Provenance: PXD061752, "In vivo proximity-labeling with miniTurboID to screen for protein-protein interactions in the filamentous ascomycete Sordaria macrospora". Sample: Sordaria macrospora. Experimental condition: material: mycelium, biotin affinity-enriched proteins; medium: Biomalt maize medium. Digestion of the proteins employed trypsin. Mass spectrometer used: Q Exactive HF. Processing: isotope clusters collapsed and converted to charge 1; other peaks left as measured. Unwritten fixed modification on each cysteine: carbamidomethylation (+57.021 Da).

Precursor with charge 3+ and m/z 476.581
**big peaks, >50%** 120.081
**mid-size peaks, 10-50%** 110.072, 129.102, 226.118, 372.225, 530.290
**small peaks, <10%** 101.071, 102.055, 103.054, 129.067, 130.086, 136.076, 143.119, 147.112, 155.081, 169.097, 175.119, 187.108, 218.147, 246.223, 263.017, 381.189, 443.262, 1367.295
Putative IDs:
- SVHGIEGAFSAPGAK, probability 99%
Calculated mass: 1426.7205 Da
Explained intensity: 90%
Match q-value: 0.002
Protein's organism: Sordaria macrospora
Peptide ends: one end was not made by the enzyme
Stretches of unproven order: S1-V2, H3-G4, I5-F9, P12-G13
Assignments: F immonium 120.081, y4 372.225, y6 530.290, y1-H2O 129.102, int(APG) 226.118, H immonium 110.072, b2 187.108, y1 147.112, y1-NH3 130.086, E immonium 102.055, b4 381.189, int(PG) 155.081, b2-H2O 169.097, int(GA-CO) 101.071, int(GA) 129.067, y5 443.262, y2 218.147